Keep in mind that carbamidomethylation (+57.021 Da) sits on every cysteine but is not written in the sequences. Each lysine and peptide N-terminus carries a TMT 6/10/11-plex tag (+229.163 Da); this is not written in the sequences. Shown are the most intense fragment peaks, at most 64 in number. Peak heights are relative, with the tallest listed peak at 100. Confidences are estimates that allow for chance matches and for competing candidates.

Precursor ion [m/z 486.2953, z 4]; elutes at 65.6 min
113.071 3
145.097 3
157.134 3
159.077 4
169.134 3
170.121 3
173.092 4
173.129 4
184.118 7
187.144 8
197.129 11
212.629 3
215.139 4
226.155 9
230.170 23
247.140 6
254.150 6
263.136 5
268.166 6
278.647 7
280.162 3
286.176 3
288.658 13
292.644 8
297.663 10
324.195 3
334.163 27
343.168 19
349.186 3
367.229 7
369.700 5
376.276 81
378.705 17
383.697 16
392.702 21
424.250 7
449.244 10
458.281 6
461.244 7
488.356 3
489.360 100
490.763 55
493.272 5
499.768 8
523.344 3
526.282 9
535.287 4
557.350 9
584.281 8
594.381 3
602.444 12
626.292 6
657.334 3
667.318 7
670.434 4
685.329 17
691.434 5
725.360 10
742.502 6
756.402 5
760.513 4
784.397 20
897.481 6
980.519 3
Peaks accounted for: y1 +K = 376.276 | y2 +L = 489.360 | y3 +I = 602.444 | y5 +GT = 760.513 | y8++ +TAL = 523.344 | b1 +H = 367.229 | b1++ = 184.118 | b2 +G = 424.250 | b2++ = 212.629 | b3 +C = 584.281 | b3++ = 292.644 | b4 +T = 685.329 | b4++ = 343.168 | b5 +V = 784.397 | b5++ = 392.702 | b6 +L = 897.481 | b6++ = 449.244 | b7++ +T = 499.768 | b8++ +A = 535.287 | y5-H2O = 742.502 | b4-H2O = 667.318 | b4-H2O++ = 334.163 | b5-H2O++ = 383.697 | b7-H2O = 980.519 | b7-H2O++ = 490.763 | b8-H2O++ = 526.282 | a4 = 657.334 | a5 = 756.402 | int. TA-CO = 145.097 | int. GT = 159.077 | int. TA = 173.092 | int. LT-CO = 187.144 | int. LT-H2O = 197.129 | int. LT = 215.139 | int. LTA-H2O = 268.166 | int. LTA = 286.176 | cleaved tag = 230.170
Candidate peptides:
- HGCTVLTALGTILK (confident, 99%)
Modified residues: only the fixed ones
Elemental formula: C81[13C]8H154N20[15N]2O23S
Calculated mass: 1941.1487 Da
Mass error: +1.7 ppm
Explained intensity: 77%
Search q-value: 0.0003
Protein match: Myoglobin (Mb, P04247)
Precursor neutral mass: 1941.152 Da
Residues whose order the peaks leave open: G10-T11

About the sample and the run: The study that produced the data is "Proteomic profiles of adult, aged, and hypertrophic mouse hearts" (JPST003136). Source species: Mus musculus. Experimental condition: strain: C57BL/6J; material: heart left ventricle. Proteins were subjected to digestion with trypsin. Fragmentation was carried out by HCD, with Q Exactive as the instrument.